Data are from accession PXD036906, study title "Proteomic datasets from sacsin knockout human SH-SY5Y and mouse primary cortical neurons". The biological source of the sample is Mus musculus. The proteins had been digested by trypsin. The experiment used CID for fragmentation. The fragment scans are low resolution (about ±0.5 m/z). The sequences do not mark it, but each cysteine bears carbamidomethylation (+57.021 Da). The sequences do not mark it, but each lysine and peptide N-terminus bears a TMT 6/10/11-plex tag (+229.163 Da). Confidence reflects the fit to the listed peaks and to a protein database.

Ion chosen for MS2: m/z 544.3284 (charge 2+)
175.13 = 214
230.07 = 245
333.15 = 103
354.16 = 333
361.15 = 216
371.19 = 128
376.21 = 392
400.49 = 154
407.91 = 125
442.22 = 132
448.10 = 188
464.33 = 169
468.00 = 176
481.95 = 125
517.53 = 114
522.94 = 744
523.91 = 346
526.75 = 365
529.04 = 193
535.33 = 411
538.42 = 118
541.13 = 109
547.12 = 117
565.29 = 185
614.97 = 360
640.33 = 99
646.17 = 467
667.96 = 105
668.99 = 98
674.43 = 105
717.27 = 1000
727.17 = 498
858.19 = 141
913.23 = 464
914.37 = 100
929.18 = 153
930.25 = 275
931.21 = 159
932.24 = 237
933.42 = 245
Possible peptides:
1. MSVVAPVR (0.99)
Mods: only the fixed ones; Formula: C45[13C]4H87N12[15N]O12S; Monoisotopic mass: 1086.6422 Da; Share of listed intensity explained: 45%; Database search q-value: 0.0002; Protein's organism: Mus musculus
Marked peaks:
175.13 = 214 = y1
230.07 = 245 = ?
333.15 = 103 = a1
354.16 = 333 = ?
361.15 = 216 = b1
371.19 = 128 = y3
376.21 = 392 = ?
400.49 = 154 = ?
407.91 = 125 = ?
442.22 = 132 = y4
448.10 = 188 = b2
464.33 = 169 = ?
468.00 = 176 = ?
481.95 = 125 = ?
517.53 = 114 = ?
522.94 = 744 = ?
523.91 = 346 = ?
526.75 = 365 = ?
529.04 = 193 = b3-H2O
535.33 = 411 = parent-H2O 2+
538.42 = 118 = ?
541.13 = 109 = y5
547.12 = 117 = b3
565.29 = 185 = ?
614.97 = 360 = ?
640.33 = 99 = y6
646.17 = 467 = b4
667.96 = 105 = ?
668.99 = 98 = ?
674.43 = 105 = ?
717.27 = 1000 = b5
727.17 = 498 = y7
858.19 = 141 = ?
913.23 = 464 = b7
914.37 = 100 = b7 M+1
929.18 = 153 = ?
930.25 = 275 = ?
931.21 = 159 = ?
932.24 = 237 = ?
933.42 = 245 = ?